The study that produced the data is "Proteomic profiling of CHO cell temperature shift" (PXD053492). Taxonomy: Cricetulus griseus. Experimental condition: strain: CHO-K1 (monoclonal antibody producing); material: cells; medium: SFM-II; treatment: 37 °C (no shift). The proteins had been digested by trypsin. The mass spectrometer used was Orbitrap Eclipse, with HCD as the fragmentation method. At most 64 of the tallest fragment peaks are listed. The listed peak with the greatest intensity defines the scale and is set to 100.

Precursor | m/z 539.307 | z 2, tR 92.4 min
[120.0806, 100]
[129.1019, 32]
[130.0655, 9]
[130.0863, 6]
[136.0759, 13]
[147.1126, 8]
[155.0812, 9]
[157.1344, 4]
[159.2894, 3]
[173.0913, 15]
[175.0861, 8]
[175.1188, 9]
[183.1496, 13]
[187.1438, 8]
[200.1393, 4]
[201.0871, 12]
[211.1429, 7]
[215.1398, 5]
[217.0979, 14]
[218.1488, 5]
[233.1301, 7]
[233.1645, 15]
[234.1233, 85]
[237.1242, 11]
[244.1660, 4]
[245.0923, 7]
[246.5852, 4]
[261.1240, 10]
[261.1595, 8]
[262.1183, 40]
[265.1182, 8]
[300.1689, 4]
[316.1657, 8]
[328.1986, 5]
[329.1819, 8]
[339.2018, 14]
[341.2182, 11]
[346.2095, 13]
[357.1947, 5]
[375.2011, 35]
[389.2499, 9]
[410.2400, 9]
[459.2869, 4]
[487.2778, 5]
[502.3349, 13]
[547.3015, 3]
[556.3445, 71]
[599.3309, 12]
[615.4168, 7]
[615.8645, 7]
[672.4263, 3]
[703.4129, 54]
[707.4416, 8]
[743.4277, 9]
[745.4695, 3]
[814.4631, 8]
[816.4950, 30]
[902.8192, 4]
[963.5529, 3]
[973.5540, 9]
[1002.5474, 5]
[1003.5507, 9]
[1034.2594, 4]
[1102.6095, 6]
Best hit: NFLFPIQAK
Estimated confidence: 0.99
Other possibilities: none
Mods: none
Chemical formula: C53H80N12O12
Intensity explained: 66%
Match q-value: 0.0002
Peptide ends: one end was not made by the enzyme
Fragment matches:
120.0806 → imm(F)
129.1019 → y1-18
130.0863 → y1-17
147.1126 → y1
183.1496 → internal PI-28
200.1393 → y2-18
211.1429 → internal PI
218.1488 → y2
233.1645 → internal FL-28
234.1233 → a2
245.0923 → b2-17
261.1595 → internal FL
262.1183 → b2
328.1986 → y3-18
329.1819 → y3-17
339.2018 → internal PIQ
346.2095 → y3
357.1947 → b3-18
375.2011 → b3
410.2400 → internal PIQA
459.2869 → y4
556.3445 → y5
703.4129 → y6
816.4950 → y7